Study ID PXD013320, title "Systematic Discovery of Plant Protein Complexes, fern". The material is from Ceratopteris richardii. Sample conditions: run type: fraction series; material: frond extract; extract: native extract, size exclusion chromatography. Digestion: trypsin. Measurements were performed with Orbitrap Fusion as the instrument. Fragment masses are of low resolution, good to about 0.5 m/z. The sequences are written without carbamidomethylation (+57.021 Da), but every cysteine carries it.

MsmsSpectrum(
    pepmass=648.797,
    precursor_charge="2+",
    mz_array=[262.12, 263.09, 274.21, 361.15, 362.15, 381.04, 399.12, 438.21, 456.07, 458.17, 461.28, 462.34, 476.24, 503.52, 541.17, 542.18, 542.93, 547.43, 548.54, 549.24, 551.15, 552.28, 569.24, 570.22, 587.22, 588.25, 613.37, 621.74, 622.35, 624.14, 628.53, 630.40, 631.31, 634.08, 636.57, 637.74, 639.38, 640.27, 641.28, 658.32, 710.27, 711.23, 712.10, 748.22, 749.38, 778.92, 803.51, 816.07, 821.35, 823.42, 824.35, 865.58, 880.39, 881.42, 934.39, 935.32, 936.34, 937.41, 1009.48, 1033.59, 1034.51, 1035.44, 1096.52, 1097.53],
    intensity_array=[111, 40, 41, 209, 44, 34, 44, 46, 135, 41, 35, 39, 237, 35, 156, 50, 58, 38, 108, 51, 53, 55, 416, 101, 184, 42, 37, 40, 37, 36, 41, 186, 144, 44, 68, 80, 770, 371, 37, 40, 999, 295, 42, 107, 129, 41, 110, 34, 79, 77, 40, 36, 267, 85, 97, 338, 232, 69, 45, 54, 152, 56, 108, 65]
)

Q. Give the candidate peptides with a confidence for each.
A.
1) EASEGIAYDWR (0.99)

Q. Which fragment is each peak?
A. 361.15 = y(2) | 476.24 = y(3) | 639.38 = y(4) | 710.27 = y(5) | 823.42 = y(6) | 880.39 = y(7) | 1009.48 = y(8) | 1096.52 = y(9) | 587.22 = b(6) | 658.32 = b(7) | 821.35 = b(8) | 458.17 = y(3)-H2O | 399.12 = b(4)-H2O | 456.07 = b(5)-H2O | 569.24 = b(6)-H2O | 362.15 = y(2) 13C | 570.22 = b(6)-H2O 13C | 588.25 = b(6) 13C | 711.23 = y(5) 13C | 824.35 = y(6) 13C | 881.42 = y(7) 13C | 1097.53 = y(9) 13C

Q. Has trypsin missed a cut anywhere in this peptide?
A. No site was missed.